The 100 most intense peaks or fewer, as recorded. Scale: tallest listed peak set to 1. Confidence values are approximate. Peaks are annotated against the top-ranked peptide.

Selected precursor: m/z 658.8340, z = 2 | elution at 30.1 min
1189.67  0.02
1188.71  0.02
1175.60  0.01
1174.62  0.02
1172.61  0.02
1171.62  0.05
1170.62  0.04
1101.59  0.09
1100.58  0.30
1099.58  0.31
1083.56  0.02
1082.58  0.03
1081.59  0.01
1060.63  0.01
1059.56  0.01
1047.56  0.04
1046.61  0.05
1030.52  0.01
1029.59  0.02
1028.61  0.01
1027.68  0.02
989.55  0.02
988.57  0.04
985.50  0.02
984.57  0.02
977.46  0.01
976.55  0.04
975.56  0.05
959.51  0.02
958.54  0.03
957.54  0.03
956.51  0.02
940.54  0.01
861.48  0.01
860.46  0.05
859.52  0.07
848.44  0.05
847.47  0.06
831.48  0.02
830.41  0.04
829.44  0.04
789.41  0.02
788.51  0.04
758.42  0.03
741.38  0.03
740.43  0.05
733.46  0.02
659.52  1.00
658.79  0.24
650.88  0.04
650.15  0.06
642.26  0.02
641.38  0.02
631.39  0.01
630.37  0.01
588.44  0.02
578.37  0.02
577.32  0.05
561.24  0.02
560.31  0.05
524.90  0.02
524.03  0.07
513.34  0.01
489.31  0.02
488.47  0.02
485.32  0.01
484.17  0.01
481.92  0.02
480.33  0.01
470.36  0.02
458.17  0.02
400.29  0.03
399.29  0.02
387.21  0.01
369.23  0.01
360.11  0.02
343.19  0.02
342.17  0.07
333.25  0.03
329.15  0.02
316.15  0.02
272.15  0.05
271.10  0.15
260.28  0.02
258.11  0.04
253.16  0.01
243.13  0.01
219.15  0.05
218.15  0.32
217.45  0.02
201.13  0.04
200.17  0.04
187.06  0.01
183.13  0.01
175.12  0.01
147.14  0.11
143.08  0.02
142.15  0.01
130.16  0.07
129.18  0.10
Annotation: y1 (147.14), y2 (218.15), y3 (333.25), y4 (480.33), y5 (577.32), y6 (733.46), y7 (847.47), y8 (975.56), y9 (1046.61), y9^2 (524.03), b1 (142.15), b2 (271.10), b3 (342.17), b4 (470.36), b6 (740.43), b8 (984.57), b9 (1099.58), b10 (1170.62), y1-H2O (129.18), y2-H2O (200.17), y3-NH3 (316.15), y5-NH3 (560.31), y7-H2O (829.44), y7-NH3 (830.41), y8-H2O (957.54), y8-NH3 (958.54), y9-NH3 (1029.59), b2-H2O (253.16), b9-H2O (1081.59), b9-NH3 (1082.58), a2 (243.13), a8 (956.51), precursor-H2O^2 (650.15), y5-NH3 13C (561.24), y5 13C (578.37), b6 13C (741.38), y7-NH3 13C (831.48), y8-NH3 13C (959.51), y9-NH3 13C (1030.52), y9 13C (1047.56), b9-NH3 13C (1083.56)
Likeliest peptide: [Formyl]-IEAQNRPFDAK [90%]
Formula: C57H89N17O19
Mass error: +1.0 ppm
Explained intensity: 42%
From protein: Myosin-2 (MYH2, Q9UKX2)
Residues: 25-35
Organism: Homo sapiens
Neutral mass: 1315.653 Da

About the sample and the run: Species: Homo sapiens. Sample conditions: material: skeletal muscle biopsy; clinical group: healthy (no neuromuscular disorder); extract: whole tissue protein lysate, tryptic digest. Protein cleavage by trypsin. Fragmentation was carried out by HCD, with Orbitrap Fusion Lumos as the instrument. Expect fragment mass errors of up to 0.5 m/z.